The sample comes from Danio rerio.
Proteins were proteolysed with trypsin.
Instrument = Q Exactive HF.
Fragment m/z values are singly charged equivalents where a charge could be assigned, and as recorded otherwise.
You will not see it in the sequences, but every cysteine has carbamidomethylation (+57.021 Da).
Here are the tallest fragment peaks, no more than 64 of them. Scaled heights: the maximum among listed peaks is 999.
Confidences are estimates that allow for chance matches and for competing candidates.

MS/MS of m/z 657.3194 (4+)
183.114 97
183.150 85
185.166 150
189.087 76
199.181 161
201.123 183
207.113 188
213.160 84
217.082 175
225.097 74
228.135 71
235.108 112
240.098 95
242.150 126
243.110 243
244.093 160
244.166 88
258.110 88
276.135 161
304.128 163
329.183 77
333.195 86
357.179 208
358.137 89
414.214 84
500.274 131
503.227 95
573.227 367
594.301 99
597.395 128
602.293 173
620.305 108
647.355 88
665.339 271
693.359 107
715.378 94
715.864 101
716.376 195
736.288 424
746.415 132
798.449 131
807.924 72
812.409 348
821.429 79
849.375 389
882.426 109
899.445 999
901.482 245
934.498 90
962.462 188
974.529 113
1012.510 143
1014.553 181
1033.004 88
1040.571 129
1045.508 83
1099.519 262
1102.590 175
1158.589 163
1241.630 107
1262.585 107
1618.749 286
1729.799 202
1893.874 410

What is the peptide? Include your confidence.
1. AVGTYAGIFQDQLYHILYSQDSH, 99%

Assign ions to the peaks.
m/z 225.097: y2-H2O
m/z 228.135: b3
m/z 242.150: int(AGI)
m/z 243.110: y2
m/z 329.183: b4
m/z 357.179: int(DQL)
m/z 358.137: y3
m/z 414.214: int(LYH)
m/z 573.227: y5
m/z 602.293: b7-H2O
m/z 620.305: b7
m/z 715.378: b8-H2O
m/z 736.288: y6
m/z 849.375: y7
m/z 962.462: y8
m/z 1099.519: y9
m/z 1262.585: y10
m/z 1618.749: y13
m/z 1729.799: y14-NH3
m/z 1893.874: y15

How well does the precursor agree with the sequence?
The theoretical m/z is 657.3198, which gives an error of -0.6 ppm.